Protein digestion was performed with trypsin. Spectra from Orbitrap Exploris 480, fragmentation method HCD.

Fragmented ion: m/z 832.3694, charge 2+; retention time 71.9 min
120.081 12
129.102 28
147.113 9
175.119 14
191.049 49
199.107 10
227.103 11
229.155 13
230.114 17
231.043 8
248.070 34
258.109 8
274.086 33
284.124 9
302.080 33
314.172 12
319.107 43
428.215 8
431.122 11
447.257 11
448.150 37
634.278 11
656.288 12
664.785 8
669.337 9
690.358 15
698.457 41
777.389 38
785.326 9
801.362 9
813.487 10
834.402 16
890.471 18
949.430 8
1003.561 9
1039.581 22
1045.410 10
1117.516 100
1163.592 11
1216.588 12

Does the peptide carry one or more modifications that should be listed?
Yes, it has carbamylation on the N-terminus and oxidation on M1.

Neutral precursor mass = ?
1662.724 Da; that is (m/z − 1.00728) times 2.

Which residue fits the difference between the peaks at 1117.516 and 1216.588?
Spacing 99.072 -> valine (V), residue mass 99.068.

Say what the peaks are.
y1-18	129.102
y1	147.113
b1	191.049
b2	248.070
internal GAE	258.109
internal PAD	284.124
b3	319.107
b4	448.150
y5	634.278
y7	834.402
y8	949.430
y10	1117.516
y11	1216.588

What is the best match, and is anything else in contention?
1. [Carbamyl]-M[Oxidation]GAEVPADSLGDEWK (good, 90%)

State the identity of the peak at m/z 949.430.
For m/z 949.430, the assignment is y8: the last 8 residues (DSLGDEWK), charge 1+.

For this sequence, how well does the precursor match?
We calculate m/z 832.3671, so the error is +2.8 ppm.

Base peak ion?
m/z 1117.516 = y10; the last 10 residues (PADSLGDEWK), charge 1+.

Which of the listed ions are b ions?
b1, b2, b3 and b4.